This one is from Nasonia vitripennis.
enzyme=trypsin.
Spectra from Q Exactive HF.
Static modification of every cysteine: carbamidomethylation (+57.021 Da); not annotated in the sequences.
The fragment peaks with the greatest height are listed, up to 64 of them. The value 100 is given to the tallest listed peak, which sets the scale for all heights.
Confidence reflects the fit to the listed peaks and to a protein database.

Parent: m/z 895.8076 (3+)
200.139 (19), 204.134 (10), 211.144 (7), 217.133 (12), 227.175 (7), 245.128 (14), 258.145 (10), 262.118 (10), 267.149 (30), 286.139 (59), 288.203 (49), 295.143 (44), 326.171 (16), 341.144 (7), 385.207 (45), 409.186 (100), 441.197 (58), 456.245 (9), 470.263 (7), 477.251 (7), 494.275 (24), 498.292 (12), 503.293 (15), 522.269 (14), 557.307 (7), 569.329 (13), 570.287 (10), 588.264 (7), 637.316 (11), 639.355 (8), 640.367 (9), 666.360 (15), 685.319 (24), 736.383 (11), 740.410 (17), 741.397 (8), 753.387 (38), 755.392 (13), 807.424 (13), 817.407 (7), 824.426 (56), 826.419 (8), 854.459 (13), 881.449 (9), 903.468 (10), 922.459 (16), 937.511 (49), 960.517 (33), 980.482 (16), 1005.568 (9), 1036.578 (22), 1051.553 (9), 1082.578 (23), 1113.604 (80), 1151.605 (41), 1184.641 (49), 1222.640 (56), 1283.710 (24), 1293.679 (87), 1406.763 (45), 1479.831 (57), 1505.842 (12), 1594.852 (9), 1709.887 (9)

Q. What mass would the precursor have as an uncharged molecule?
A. First m/z − 1.00728, then × 3: 2684.401 Da.

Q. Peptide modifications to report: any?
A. No, there is none to report.

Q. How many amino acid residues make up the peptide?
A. Its length is 23 residues.

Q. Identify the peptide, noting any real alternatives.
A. {"FFNIPFPLDDPVVAPLYTHVDIR": "very high, 99%"}

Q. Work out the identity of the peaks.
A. y2 = 288.203; y5 = 639.355; y6 = 740.410; y7 = 903.468; y9 = 1113.604; y9^2 = 557.307; y10 = 1184.641; y11 = 1283.710; y13 = 1479.831; y14 = 1594.852; y15 = 1709.887; y17^2 = 960.517; y19^2 = 1082.578; b2 = 295.143; b3 = 409.186; b4 = 522.269; a2 = 267.149; a4 = 494.275; int(PLD) = 326.171; int(PLDD) = 441.197; int(PLDDPV) = 637.316; int(PFPLDD) = 685.319

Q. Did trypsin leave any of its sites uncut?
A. There are none.

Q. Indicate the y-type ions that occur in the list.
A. y2, y5, y6, y7, y9, y10, y11, y13, y14, y15, y17 and y19.